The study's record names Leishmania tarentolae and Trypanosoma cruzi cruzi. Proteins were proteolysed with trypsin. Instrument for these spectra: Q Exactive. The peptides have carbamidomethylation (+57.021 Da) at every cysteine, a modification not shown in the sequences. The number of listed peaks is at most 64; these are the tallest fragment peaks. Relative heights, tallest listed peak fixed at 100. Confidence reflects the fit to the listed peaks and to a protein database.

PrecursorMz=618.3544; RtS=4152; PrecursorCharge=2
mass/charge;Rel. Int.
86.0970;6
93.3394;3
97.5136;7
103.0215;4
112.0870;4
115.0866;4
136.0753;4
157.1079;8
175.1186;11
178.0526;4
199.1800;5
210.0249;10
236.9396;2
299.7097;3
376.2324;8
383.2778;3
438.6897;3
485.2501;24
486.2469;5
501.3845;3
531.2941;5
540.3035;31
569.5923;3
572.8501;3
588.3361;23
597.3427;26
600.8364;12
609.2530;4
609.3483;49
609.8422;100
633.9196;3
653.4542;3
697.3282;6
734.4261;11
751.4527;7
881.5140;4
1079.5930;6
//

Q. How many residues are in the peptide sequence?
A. Residue count: 9.

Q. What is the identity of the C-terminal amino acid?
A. Arginine, R.

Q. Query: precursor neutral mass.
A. Computed: 1234.694 Da. Method: (m/z − 1.00728) × 2.

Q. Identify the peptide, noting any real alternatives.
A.
1) LLRRPDFYR | strong, 95%

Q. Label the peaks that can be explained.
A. 609.8422 -> precursor-NH3++, 609.3483 -> precursor-H2O++, 485.2501 -> y3, 734.4261 -> b6-NH3, 175.1186 -> y1, 157.1079 -> y1-H2O, 376.2324 -> b6++, 751.4527 -> b6, 86.0970 -> imm L/I, 697.3282 -> y5, 531.2941 -> b8++, 199.1800 -> a2, 136.0753 -> imm Y, 112.0870 -> imm R-NH3, 383.2778 -> b3

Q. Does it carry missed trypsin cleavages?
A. 1, namely after R3.

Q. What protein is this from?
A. Enoyl-CoA hydratase/isomerase domain-containing protein (C3747_85g224, A0A2V2WJM7, Trypanosoma cruzi), residues 829 to 837 (other genes whose proteins hold it: 2).